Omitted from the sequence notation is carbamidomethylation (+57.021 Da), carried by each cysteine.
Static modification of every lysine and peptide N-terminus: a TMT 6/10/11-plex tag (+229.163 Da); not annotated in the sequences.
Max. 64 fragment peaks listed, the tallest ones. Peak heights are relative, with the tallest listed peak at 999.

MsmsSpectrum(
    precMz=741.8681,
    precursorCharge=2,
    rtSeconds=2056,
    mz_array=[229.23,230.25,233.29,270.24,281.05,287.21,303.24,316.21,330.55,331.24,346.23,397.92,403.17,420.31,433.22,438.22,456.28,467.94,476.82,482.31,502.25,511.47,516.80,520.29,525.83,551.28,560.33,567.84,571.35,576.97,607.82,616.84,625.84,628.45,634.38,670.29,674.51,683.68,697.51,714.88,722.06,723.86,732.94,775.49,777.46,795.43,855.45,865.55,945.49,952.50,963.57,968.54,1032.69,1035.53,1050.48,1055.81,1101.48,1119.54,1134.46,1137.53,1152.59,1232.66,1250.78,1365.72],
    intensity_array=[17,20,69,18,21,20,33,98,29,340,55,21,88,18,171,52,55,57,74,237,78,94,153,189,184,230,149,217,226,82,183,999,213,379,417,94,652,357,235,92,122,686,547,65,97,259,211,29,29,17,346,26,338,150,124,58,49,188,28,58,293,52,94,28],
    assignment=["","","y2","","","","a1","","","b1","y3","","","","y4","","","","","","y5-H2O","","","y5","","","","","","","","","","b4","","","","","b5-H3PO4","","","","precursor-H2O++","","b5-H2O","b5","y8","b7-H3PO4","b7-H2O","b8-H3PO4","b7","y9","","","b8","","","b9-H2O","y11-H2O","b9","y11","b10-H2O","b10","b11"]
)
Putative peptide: TPSLS[+79.9663]PASSLDV
Assignment confidence: very high
Modifications: phosphorylation on S5; Monoisotopic mass: 1481.7217 Da; Matched intensity: 37%; From protein: Echinoderm microtubule-associated protein-like 3 (EML3, Q32P44); Observed mass: 1481.722 Da; Order not fixed by the main ion series: P2-S3, P6-A7

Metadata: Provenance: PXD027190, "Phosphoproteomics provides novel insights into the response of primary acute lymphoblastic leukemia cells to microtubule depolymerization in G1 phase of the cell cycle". Sample organism: Homo sapiens. RIPA lysis, FASP trypsin/LysC digestion, TMT10-plex labelling, TiO2 and Fe-NTA phosphopeptide enrichment, basic pH RP fractionation into 18 super-fractions, nanoLC C18, Orbitrap Fusion Lumos SPS-MS3. Digestion was done with trypsin. Data were collected on Orbitrap Fusion Lumos. MS2 resolution: low (0.5 m/z tolerance).